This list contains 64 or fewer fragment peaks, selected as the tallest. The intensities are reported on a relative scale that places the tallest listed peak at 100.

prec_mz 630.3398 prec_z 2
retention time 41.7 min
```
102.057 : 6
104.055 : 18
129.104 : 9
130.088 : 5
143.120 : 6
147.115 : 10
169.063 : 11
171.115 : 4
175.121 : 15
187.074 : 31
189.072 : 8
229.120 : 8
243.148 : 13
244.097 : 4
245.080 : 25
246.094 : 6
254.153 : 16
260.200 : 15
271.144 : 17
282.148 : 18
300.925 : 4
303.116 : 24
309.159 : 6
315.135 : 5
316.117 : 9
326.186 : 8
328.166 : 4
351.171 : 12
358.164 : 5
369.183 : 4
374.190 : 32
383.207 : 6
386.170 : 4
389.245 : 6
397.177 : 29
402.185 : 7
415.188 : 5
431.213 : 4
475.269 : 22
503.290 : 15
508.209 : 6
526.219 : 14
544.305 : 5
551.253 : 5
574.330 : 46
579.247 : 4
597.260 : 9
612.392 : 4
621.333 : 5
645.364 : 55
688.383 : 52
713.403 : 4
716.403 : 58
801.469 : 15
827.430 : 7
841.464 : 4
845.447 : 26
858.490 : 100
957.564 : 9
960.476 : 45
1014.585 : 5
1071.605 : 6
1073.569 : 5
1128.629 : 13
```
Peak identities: 104.055: imm M | 175.121: y1 | 189.072: b2 | 246.094: b3 | 271.144: GGGV internal | 303.116: b4 | 374.190: a5 | 402.185: b5 | 475.269: y4 | 621.333: precursor-H2O++ | 688.383: y6 | 801.469: y7 | 841.464: y8-NH3 | 858.490: y8 | 957.564: y9 | 1014.585: y10 | 1071.605: y11 | 1128.629: y12
Candidates:
1. MGGGVGINVSNVR - 99%
Elemental formula: C51H90N18O17S; Cleavages seen: 9 of 12; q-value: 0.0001; Neutral mass: 1258.665 Da; Order taken from the database: N8-V9, S10-V12
Likely interfering peptide: EGLDEAAANELK (2+, m/z 630.32): 147.115: y1 | 187.074: b2 | 260.200: y2 | 389.245: y3 | 415.188: b4 | 503.290: y4 | 574.330: y5 | 645.364: y6 | 716.403: y7 | 845.447: y8 | 960.476: y9 | 1073.569: y10

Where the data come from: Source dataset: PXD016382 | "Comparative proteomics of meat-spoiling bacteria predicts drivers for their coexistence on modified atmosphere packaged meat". Experimental condition: material: bacterial cells; medium: meat simulation medium; time: exponential growth phase. The proteins had been digested by trypsin. Note that the data were acquired on Q Exactive HF-X with HCD fragmentation.